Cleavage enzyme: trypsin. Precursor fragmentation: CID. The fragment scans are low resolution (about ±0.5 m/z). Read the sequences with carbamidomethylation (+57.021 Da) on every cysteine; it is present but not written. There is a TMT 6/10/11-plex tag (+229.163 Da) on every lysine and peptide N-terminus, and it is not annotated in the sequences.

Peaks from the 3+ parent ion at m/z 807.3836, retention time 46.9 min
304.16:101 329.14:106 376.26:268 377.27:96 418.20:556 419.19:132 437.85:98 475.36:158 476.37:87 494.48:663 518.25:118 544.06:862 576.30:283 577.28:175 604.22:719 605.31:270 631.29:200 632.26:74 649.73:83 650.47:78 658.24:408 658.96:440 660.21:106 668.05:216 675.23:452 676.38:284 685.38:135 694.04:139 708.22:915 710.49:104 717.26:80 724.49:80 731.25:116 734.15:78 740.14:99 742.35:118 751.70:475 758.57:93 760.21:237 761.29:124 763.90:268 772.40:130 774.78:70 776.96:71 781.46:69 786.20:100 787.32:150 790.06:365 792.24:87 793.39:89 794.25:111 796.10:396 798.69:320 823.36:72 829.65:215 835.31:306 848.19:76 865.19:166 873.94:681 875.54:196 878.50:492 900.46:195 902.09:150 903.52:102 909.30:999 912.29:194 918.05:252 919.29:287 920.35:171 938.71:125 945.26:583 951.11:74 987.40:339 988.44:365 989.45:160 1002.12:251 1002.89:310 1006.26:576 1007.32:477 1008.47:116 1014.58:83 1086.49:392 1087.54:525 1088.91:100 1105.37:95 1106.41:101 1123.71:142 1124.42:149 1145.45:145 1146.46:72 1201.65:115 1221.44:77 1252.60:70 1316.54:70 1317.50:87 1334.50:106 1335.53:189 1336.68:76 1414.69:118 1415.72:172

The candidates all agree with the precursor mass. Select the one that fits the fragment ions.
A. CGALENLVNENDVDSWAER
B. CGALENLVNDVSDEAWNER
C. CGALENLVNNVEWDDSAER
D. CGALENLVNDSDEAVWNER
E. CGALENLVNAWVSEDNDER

B: CGALENLVNDVSDEAWNER. Ion types: b and y; matched: 10 for A, 17 for B, 14 for C, 15 for D and 12 for E.

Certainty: near certain
Annotated peaks:
y2 +ER: 304.16
y3 +N: 418.20
y4 +W: 604.22
y5 +A: 675.23
y7 +DE: 919.29
y8 +S: 1006.26
y9 +V: 1105.37
y11 +ND: 1334.50
y11^2: 668.05
y12^2 +V: 717.26
b3 +CGA: 518.25
b4 +L: 631.29
b5 +E: 760.21
b8 +NLV: 1086.49
b10^2 +ND: 658.24
b11 +V: 1414.69
b12^2 +S: 751.70
b15^2 +DEA: 909.30
b16^2 +W: 1002.12
b18^2 +NE: 1123.71
y11-18: 1316.54
b11^2 or y12-18^2: 708.22
b12-18^2 or b5-18: 742.35
b7 or y17^2: 987.40
y4 13C: 605.31
b4 13C: 632.26
b5 13C: 761.29
y7 13C: 920.35